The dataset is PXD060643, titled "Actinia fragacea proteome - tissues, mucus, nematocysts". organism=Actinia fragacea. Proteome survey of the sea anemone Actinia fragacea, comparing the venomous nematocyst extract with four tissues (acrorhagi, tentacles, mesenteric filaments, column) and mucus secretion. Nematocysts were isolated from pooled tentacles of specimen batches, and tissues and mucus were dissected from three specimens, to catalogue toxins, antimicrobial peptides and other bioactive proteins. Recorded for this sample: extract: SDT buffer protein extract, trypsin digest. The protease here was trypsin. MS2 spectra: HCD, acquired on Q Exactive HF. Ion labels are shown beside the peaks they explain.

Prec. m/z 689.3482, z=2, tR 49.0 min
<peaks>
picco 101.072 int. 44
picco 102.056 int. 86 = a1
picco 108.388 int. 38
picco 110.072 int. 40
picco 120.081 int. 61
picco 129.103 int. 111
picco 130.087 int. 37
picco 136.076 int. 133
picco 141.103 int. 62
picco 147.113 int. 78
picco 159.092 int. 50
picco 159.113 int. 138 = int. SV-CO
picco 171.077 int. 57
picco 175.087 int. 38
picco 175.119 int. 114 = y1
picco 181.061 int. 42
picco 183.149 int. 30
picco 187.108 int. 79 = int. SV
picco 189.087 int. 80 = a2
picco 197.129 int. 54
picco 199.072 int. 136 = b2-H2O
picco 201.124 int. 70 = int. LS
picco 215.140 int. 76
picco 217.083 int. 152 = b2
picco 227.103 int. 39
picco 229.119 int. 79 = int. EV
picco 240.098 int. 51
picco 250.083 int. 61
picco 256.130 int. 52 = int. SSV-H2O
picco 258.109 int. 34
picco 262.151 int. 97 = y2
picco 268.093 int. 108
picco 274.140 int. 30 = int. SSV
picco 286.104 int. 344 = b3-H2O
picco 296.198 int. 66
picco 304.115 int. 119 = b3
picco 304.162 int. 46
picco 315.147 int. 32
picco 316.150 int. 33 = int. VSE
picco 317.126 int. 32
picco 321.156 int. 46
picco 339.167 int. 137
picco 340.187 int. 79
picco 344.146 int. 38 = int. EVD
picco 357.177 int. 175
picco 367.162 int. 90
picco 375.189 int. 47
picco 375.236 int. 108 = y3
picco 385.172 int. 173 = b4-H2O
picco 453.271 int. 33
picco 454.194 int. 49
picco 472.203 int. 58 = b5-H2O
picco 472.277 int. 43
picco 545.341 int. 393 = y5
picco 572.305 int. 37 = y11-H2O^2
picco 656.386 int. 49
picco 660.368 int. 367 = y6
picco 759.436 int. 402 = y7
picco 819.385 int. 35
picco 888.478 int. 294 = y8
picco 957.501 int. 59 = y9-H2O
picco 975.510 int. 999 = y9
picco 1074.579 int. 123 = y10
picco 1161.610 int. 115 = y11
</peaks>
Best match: ESSVSEVDGLLSR [99%]
Mass error: +2.5 ppm | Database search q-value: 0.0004 | Measured neutral mass: 1376.682 Da | Specificity: one end was not made by the enzyme | Order not shown by the fragments: E1-S2, G9-L10